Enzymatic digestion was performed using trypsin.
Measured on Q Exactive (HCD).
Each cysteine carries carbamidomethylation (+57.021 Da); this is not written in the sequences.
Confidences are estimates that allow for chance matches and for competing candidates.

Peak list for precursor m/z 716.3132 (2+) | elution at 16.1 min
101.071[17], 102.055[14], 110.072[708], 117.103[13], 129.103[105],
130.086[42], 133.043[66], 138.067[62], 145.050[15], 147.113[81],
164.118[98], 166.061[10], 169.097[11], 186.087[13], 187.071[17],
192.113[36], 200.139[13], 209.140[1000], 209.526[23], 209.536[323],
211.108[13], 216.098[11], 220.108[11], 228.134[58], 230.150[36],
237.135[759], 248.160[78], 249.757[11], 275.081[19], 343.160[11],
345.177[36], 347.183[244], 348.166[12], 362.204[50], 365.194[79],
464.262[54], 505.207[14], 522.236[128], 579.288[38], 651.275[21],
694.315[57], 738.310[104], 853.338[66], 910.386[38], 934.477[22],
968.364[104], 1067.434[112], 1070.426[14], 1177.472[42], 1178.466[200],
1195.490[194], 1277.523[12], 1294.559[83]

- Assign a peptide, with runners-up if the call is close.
  HVQVDDSECNTK 99%

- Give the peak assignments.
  [(101.071, "imm(Q)"), (102.055, "imm(E)"), (110.072, "imm(H)"), (129.103, "y1-H2O"), (130.086, "y1-NH3"), (133.043, "imm(C(cam))"), (147.113, "y1"), (200.139, "int VQ-CO"), (209.140, "a2"), (216.098, "int NT"), (228.134, "int VQ"), (230.150, "y2-H2O"), (237.135, "b2"), (248.160, "y2"), (275.081, "int CN"), (343.160, "int QVD"), (345.177, "y3-NH3"), (347.183, "b3-H2O"), (348.166, "b3-NH3"), (362.204, "y3"), (365.194, "b3"), (464.262, "b4"), (505.207, "y4-NH3"), (522.236, "y4"), (579.288, "b5"), (651.275, "y5"), (694.315, "b6"), (738.310, "y6"), (853.338, "y7"), (910.386, "b8"), (968.364, "y8"), (1067.434, "y9"), (1070.426, "b9"), (1177.472, "y10-H2O"), (1178.466, "y10-NH3"), (1195.490, "y10"), (1277.523, "y11-NH3"), (1294.559, "y11")]

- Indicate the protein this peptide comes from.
  WSC domain-containing protein (BOX15_Mlig006775g1, A0A267GSF2), residues 191 to 202 (shared; other genes: 1).

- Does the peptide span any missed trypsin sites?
  Zero missed sites.